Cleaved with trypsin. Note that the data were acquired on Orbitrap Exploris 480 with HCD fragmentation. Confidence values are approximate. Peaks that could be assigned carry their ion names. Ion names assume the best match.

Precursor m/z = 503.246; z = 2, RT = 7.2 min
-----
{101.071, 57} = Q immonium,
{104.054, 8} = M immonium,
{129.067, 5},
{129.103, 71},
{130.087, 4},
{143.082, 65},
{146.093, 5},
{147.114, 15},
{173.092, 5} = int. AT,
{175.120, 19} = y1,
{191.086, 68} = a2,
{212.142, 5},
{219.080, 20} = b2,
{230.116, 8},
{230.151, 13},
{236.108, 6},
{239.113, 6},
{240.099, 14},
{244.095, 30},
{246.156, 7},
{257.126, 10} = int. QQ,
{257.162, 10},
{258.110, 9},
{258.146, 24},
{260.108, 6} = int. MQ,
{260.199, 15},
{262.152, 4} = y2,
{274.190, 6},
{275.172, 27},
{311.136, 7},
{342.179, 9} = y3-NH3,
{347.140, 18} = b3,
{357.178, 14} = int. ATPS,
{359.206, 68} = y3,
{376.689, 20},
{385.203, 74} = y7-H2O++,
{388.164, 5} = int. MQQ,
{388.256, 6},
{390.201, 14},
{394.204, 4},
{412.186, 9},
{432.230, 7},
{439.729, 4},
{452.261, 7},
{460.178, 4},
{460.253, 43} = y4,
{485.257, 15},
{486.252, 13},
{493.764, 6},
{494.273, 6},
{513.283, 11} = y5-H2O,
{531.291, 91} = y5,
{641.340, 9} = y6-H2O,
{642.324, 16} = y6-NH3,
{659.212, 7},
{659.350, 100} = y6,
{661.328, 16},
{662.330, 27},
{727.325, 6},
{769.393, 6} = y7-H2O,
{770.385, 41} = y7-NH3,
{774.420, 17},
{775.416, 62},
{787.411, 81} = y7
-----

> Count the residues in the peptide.
9 residues.

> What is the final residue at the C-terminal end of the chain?
R, that is, arginine.

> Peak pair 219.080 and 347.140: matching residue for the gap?
That is a gap of 128.060, so it matches glutamine (Q) (residue mass 128.059).

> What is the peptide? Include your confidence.
SMQQATPSR (almost certain, 99%)

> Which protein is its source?
Fructose-1,6-bisphosphate aldolase/phosphatase (fbp, A0A1M6EZI1, Desulfofundulus thermosubterraneus), residues 275 to 283.

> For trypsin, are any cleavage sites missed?
Missed cleavages: none.

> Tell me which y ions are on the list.
y1, y2, y3, y4, y5, y6 and y7.